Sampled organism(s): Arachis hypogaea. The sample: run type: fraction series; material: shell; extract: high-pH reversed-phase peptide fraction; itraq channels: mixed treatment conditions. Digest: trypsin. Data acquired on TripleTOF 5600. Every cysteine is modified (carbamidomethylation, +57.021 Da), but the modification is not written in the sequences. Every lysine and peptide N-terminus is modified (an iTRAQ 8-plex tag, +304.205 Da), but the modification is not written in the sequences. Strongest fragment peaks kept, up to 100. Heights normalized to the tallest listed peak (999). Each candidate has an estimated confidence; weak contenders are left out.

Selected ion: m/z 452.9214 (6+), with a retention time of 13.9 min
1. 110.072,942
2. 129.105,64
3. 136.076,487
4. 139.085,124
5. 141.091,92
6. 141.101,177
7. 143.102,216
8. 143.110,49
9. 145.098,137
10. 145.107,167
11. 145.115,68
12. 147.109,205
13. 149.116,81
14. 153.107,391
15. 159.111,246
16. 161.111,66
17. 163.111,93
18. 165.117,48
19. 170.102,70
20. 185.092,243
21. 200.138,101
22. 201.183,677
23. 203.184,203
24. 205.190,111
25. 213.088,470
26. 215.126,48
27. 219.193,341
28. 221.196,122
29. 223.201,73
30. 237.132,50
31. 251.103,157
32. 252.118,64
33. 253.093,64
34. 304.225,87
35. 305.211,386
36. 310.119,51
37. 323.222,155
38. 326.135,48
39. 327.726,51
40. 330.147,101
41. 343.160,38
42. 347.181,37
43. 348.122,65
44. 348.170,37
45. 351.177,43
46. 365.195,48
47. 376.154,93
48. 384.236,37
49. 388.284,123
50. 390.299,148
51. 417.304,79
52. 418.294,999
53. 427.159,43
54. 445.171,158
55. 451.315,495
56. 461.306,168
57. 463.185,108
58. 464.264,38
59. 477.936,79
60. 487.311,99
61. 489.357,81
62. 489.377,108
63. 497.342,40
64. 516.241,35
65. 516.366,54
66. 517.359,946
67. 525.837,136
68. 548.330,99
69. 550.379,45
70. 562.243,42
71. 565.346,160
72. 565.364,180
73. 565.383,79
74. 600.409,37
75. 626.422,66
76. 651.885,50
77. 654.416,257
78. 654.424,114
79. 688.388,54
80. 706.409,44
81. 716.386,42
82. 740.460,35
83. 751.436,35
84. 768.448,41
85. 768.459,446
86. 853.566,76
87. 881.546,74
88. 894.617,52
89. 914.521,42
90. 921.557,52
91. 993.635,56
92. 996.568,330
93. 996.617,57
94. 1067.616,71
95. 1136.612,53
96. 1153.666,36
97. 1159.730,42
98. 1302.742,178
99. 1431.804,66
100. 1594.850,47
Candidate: LVHNIDASKPDYSVNK
Confidence: 0.99
Alternative assignments: none found
Chemical formula: C100[13C]21H198N31[15N]3O35 | Precursor mass error: -19.4 ppm | From protein: Cupin type-1 domain-containing protein (Ahy_A03g010686, A0A445DN63) | Protein's organism: Arachis hypogaea
Fragment ions:
ion	m/z
y1	451.315
y2	565.364
y5	914.521
b1	418.294
b2	517.359
b3	654.424
b4	768.459
b5	881.546
b6	996.568
b7	1067.616
y2-NH3	548.330
b4-NH3	751.436
b8-H2O	1136.612
a1	390.299
a2	489.377
a3	626.422
int NID	343.160
int VHN	351.177
int PDYSV	562.243
Imm-H	110.072
Imm-Y	136.076
cleaved tag	305.211